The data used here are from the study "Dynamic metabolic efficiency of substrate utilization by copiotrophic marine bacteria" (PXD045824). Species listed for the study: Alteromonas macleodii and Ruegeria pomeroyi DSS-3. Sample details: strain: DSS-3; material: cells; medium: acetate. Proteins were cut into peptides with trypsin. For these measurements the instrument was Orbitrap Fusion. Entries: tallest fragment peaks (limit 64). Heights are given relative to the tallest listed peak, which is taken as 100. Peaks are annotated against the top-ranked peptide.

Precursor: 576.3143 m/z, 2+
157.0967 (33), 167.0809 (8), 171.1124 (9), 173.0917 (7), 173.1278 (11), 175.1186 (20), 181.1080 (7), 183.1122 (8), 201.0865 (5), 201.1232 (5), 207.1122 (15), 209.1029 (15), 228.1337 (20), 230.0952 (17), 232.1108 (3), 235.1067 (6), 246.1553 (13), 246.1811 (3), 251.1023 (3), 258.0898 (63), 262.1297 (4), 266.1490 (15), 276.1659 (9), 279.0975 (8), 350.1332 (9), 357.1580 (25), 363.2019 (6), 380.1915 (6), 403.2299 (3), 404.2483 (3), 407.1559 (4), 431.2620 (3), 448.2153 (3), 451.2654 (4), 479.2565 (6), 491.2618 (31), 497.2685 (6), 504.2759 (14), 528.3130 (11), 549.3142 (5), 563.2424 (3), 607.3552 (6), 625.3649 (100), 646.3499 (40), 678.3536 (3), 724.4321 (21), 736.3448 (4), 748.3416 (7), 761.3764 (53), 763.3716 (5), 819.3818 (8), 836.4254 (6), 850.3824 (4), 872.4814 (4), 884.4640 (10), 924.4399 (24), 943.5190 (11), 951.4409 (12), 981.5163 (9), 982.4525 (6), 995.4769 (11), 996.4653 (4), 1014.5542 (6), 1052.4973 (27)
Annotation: 171.1124: b2, 246.1811: y2, 357.1580: int VPC[Carbamidomethyl], 380.1915: int PPGQ, 431.2620: y4, 479.2565: int PPGQV, 491.2618: y9^2+, 528.3130: y5, 625.3649: y6, 724.4321: y7, 884.4640: y8, 981.5163: y9
Match: AVPC[Carbamidomethyl]VPPGQVK (very likely)
Error: -2.4 ppm; Bonds covered: 7 of 10; Measured neutral mass: 1150.614 Da; Order taken from the database: A1-V2, G8-Q9, V10-K11
Looks chimeric with: VGAYDAATVER, charge 2, m/z 576.29; its peaks: 157.0967: b2, 175.1186: y1, 228.1337: b3, 403.2299: y3, 504.2759: y4, 646.3499: y6, 761.3764: y7, 924.4399: y8, 995.4769: y9, 1052.4973: y10